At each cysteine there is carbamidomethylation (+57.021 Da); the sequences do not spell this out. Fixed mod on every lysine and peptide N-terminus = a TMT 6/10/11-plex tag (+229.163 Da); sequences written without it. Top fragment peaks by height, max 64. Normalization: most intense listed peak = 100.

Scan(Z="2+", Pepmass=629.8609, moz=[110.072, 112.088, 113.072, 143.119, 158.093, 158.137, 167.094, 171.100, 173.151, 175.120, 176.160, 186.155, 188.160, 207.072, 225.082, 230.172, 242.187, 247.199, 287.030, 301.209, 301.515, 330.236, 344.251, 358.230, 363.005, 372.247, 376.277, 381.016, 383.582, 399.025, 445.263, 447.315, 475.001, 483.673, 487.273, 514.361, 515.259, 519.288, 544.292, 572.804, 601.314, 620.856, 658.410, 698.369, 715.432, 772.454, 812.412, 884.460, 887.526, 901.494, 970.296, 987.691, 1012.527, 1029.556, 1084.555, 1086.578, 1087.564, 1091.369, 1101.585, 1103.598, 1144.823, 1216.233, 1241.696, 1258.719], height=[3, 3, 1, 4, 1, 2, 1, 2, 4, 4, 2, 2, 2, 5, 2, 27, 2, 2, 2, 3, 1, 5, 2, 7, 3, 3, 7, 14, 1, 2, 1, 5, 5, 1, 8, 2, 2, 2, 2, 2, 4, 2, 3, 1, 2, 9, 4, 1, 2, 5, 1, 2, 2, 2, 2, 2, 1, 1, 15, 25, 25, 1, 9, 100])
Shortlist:
1. QEGGPNAK (confidence 0.99)
Modifications: only the fixed ones
Mass error: -0.8 ppm
Matched intensity: 52%
Taxon: Cupriavidus necator
Observed mass: 1257.707 Da
Stretches of unproven order: none
Annotated peaks:
tag ion	230.172
a1	330.236
b1	358.230
y1	376.277
y2	447.315
b2	487.273
b3	544.292
b4	601.314
precursor-18(2+)	620.856
y4	658.410
b5	698.369
y5	715.432
y6	772.454
b6	812.412
y7	901.494
precursor	1258.719

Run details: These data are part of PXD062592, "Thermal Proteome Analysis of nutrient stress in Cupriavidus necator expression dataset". The sample was obtained from Cupriavidus necator H16. Experimental condition: strain: H16; material: cells. Enzyme used for proteolysis: trypsin. Spectrometer: Q Exactive. The peak lists were processed by MaxQuant, which moves fragments of known charge to their 1+ m/z.